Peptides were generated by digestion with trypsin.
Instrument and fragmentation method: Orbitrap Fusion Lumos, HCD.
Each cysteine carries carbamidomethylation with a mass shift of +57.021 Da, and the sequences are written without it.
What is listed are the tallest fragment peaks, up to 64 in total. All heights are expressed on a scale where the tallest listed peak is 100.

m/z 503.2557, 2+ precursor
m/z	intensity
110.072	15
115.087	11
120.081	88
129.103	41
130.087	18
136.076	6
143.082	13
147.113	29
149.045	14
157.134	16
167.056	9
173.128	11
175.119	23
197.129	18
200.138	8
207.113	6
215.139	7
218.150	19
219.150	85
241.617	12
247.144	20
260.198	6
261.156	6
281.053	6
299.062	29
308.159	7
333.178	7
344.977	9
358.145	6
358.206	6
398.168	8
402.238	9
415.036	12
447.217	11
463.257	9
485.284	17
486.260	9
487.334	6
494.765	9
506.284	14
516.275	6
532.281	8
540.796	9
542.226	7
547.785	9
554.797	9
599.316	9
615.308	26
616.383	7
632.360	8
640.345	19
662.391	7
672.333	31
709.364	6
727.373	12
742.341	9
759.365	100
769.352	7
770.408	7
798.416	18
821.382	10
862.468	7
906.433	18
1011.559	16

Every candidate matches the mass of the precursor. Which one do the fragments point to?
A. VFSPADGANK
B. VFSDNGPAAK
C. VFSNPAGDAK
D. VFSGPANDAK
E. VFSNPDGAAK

Answer: D

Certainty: 99%
Explained peaks: 759.365 [y8], 120.081 [Imm-F], 219.150 [a2], 129.103 [y1-H2O], 672.333 [y7], 147.113 [y1], 615.308 [y6], 247.144 [b2], 218.150 [y2], 130.087 [y1-NH3], 906.433 [y9], 447.217 [y4], 742.341 [y8-NH3], 398.168 [int. PAND], 200.138 [y2-H2O], 333.178 [y3], 308.159 [y6 2+]